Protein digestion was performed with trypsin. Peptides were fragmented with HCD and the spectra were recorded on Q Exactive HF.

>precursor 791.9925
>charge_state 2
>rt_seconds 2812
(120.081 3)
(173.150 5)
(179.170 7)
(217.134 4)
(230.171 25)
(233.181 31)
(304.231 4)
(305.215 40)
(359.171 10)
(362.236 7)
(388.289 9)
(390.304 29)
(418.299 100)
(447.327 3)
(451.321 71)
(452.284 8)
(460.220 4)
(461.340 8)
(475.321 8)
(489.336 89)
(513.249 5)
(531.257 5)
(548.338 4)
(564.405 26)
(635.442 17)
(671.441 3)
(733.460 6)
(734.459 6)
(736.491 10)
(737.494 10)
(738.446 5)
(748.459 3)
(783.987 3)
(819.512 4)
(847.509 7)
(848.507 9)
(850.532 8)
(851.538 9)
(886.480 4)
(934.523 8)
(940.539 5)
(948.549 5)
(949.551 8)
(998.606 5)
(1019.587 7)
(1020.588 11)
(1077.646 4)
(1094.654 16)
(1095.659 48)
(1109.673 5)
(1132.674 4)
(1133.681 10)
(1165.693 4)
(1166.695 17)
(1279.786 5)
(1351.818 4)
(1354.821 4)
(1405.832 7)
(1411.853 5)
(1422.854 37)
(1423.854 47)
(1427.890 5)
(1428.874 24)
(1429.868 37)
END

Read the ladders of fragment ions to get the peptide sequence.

The precursor ion at m/z 791.9925 carries charge 2+, so its neutral mass is 1581.970 Da.

y ions in order from the C-terminus, measured from water plus a proton (19.018):
y1 451.321: +432.303 = K(+304.21)
y2 564.405: +113.084 = L/I
y3 635.442: +71.037 = A
y4 736.491: +101.049 = T
y5 850.532: +114.041 = N
y7 1094.654: +244.122 = a gap that may be F + P, or L/I + M (this step gives no order)
y8 1165.693: +71.039 = A
From: last y ion; to: whole peptide (MH+); difference: 417.28 = L/I with the terminal +304.21

b ladder, read from the N-terminal end, beginning with a proton (1.007):
b1 418.299: +417.292 = L/I with the terminal +304.21
b2 489.336: +71.037 = A
b4 733.460: +244.124 = a gap that may be F + P, or L/I + M (this step gives no order)
b5 847.509: +114.049 = N
b6 948.549: +101.040 = T
b7 1019.587: +71.038 = A
b8 1132.674: +113.087 = L/I
From the last b ion to the whole peptide (MH+ - H2O): 432.29 = K(+304.21)

Result: (+304.21)-LA[gap 244.124]NTALK(+304.21), incomplete where a mass is shown. L = Leu or Ile.

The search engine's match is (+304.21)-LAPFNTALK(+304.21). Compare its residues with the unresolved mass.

- PF: calculated 244.121, observed 244.124
Peptide mass: 1581.974 Da (calculated).

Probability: 0.99
Peak identities:
y1 451.321
y2 564.405
y3 635.442
y4 736.491
y5 850.532
y7 1094.654
y8 1165.693
b1 418.299
b2 489.336
b4 733.460
b5 847.509
b6 948.549
b7 1019.587
b8 1132.674
a1 390.304
a2 461.340
a5 819.512
internal PFN 359.171
internal PFNT 460.220
internal PFNTA 531.257
imm. F 120.081
whole tag 305.215